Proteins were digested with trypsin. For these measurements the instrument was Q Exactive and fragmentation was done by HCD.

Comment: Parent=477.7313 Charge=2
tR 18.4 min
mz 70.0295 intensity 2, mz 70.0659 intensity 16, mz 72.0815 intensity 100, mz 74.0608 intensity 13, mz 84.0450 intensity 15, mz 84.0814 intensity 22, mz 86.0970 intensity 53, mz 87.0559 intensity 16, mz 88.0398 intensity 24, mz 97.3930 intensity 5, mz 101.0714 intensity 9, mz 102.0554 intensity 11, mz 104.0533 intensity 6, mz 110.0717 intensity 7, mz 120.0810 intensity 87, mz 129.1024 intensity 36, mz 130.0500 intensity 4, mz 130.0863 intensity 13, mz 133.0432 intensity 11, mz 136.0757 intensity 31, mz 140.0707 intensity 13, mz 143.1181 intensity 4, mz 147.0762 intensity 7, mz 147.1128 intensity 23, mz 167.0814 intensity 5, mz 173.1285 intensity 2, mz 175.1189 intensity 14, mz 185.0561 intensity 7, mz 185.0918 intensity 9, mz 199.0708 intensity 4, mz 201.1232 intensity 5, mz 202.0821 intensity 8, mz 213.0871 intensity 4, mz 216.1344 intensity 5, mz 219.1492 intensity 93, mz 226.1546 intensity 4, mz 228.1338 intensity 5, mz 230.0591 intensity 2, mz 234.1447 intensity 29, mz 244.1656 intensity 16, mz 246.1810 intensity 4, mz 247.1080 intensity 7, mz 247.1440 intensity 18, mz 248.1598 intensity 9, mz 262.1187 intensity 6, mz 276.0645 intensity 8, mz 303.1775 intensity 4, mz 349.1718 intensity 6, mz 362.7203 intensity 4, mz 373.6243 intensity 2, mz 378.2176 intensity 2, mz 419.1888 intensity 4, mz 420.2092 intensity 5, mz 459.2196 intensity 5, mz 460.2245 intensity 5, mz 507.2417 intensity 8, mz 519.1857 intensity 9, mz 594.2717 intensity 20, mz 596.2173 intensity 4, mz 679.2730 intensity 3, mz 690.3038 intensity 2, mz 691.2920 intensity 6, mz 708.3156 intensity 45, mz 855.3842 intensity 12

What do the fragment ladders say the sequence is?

Precursor m/z = 477.7313, charge = 2+, neutral mass = 953.448 Da.

Here is the y series, read from the C-terminus and starting from water plus a proton (19.018):
y1 147.1128: +128.0950 = K
y2 234.1447: +87.0319 = S
y3 349.1718: +115.0271 = D
y4 420.2092: +71.0374 = A
y5 507.2417: +87.0325 = S
y6 594.2717: +87.0300 = S
y7 708.3156: +114.0439 = N
y8 855.3842: +147.0686 = F
Mass difference, last y ion to MH+: 99.07 = V

Calculated mass 953.445 Da; matched peptide VFNSSADSK.

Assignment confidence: secure, 99%
Ion assignments:
| m/z | ion |
|---|---|
| 72.0815 | V immonium |
| 84.0814 | K-NH3 immonium |
| 87.0559 | N immonium |
| 88.0398 | D immonium |
| 120.0810 | F immonium |
| 129.1024 | y1-H2O |
| 130.0863 | y1-NH3 |
| 147.1128 | y1 |
| 202.0821 | internal NS |
| 216.1344 | y2-H2O |
| 219.1492 | a2 |
| 234.1447 | y2 |
| 247.1440 | b2 |
| 262.1187 | internal FN |
| 349.1718 | y3 |
| 419.1888 | y8-H2O++ |
| 420.2092 | y4 |
| 507.2417 | y5 |
| 594.2717 | y6 |
| 690.3038 | y7-H2O |
| 691.2920 | y7-NH3 |
| 708.3156 | y7 |
| 855.3842 | y8 |